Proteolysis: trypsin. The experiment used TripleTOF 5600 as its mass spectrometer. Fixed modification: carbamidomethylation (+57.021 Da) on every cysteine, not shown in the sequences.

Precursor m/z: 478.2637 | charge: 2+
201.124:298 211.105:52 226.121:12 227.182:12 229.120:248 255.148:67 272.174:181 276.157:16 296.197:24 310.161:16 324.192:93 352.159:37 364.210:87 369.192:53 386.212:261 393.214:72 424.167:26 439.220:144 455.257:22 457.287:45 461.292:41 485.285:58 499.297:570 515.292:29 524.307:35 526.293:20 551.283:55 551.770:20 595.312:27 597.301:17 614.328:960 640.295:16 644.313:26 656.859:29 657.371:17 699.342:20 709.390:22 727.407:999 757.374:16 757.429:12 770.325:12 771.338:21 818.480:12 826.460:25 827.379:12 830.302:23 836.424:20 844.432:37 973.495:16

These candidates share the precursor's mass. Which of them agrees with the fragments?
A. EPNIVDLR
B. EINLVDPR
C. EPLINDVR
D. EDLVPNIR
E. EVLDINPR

E fits best. Match counts for b and y ions: 0 for A, 1 for B, 0 for C, 1 for D and 7 for E.

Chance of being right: 0.99
Peaks accounted for: 727.407 y6, 614.328 y5, 499.297 y4, 201.124 a2, 386.212 y3, 229.120 b2, 272.174 y2, 439.220 b4-H2O, 324.192 b3-H2O, 364.210 y6^2, 255.148 y2-NH3, 369.192 y3-NH3, 211.105 b2-H2O, 709.390 y6-H2O, 597.301 y5-NH3